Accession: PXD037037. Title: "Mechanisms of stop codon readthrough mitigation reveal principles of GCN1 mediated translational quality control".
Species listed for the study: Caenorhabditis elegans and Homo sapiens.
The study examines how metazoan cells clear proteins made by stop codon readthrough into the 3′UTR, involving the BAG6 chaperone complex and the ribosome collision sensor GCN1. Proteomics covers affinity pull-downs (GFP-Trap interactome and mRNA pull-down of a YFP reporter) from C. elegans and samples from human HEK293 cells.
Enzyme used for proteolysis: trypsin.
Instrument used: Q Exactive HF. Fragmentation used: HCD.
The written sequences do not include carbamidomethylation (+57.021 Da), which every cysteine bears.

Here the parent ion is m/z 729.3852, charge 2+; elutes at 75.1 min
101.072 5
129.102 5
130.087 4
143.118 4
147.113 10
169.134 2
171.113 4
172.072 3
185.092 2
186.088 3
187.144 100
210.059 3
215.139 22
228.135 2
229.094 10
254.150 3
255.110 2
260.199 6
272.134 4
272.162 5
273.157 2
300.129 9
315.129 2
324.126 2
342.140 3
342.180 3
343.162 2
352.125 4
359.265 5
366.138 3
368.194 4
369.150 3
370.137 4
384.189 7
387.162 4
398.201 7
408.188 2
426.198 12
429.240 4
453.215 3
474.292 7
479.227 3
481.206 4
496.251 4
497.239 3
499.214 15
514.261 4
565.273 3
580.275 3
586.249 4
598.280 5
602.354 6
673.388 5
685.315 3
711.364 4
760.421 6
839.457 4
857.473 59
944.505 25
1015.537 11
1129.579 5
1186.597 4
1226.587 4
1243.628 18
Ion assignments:
101.072 immonium Q
129.102 y1-18
130.087 y1-17
143.118 internal-LG-28
147.113 y1
171.113 internal-LG
172.072 internal-GN
185.092 internal-SP
186.088 internal-NA
187.144 a2
215.139 b2
228.135 internal-LGG
229.094 internal-GGN
254.150 b3-18
260.199 y2
272.162 b3
300.129 internal-GGNA
315.129 internal-AQD
343.162 internal-QDV
359.265 y3
384.189 internal-PSAQ
426.198 b5-17
429.240 y8^2
474.292 y4
496.251 b6-18
497.239 b6-17
499.214 internal-PSAQD
514.261 b6
598.280 internal-PSAQDV
602.354 y5
673.388 y6
760.421 y7
839.457 y8-18
857.473 y8
944.505 y9
1015.537 y10
1129.579 y11
1186.597 y12
1243.628 y13
Top hit: TLGGNASPSAQDVLK
Match probability: 99%
Also possible: none close
Error: +2.5 ppm | Share of listed intensity explained: 83% | Backbone bonds with an ion: 13 of 14 | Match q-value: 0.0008 | From protein: Large ribosomal subunit protein P2 (rplp-2.1, O01504) | Residues: 11-25 | Neutral mass: 1456.756 Da | Residues the ladder does not order: T1-L2